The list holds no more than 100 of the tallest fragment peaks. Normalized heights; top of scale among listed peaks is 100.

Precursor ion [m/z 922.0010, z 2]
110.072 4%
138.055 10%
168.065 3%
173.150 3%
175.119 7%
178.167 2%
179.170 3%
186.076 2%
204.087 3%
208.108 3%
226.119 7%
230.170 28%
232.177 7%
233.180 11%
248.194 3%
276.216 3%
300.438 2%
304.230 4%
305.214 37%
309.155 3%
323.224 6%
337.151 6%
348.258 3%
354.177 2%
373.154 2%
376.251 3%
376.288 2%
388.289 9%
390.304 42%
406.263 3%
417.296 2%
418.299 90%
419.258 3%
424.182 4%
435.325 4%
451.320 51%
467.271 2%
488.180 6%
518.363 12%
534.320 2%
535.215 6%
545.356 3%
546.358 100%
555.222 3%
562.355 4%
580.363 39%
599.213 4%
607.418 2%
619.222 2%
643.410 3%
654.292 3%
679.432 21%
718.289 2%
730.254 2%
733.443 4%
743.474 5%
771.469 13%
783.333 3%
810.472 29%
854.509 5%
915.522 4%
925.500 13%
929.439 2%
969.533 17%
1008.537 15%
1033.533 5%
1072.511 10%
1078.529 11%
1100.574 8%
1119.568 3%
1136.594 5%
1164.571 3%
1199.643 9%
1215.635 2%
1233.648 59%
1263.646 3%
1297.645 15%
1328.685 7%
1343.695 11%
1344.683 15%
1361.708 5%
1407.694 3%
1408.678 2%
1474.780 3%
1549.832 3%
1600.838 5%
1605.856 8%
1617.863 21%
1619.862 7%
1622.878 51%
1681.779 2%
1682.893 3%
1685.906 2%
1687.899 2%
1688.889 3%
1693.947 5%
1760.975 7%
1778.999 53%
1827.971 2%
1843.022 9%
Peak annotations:
internal QP: 226.119
cleaved tag: 305.214
internal QPQ: 354.177
internal PQM[Oxidation]: 373.154
a1: 390.304
b1: 418.299
y1: 451.320
internal PQM[Oxidation]D: 488.180
a2: 518.363
b2: 546.358
y2-H2O: 562.355
y2: 580.363
internal PQM[Oxidation]DM: 619.222
b3: 643.410
y3: 679.432
internal PQM[Oxidation]DMV: 718.289
a4: 743.474
b4: 771.469
y4: 810.472
b5-CH4SO: 854.509
y5: 925.500
b6-CH4SO: 969.533
y6-CH4SO: 1008.537
b6: 1033.533
b7-CH4SO: 1100.574
y7-CH4SO: 1136.594
b7: 1164.571
b8-CH4SO: 1199.643
y8-CH4SO: 1233.648
b8: 1263.646
y8: 1297.645
b9-CH4SO: 1328.685
y9-CH4SO: 1361.708
y9-H2O: 1407.694
y9-NH3: 1408.678
Likeliest peptide: [TMTpro]-IQPQM[Oxidation]DMVEK[TMTpro]
Estimated probability: 99%
Calculated mass: 1841.9876 Da
Bond coverage: 9 of 9
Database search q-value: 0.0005
Order not fixed by the main ion series: none

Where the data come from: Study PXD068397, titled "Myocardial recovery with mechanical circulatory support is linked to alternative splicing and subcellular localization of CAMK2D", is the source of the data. The sample derives from Homo sapiens. Proteins were subjected to digestion with trypsin. Instrument for these spectra: Q Exactive HF-X. Peaks come from MaxQuant's processed lists, in which most multiply charged fragments are given as 1+.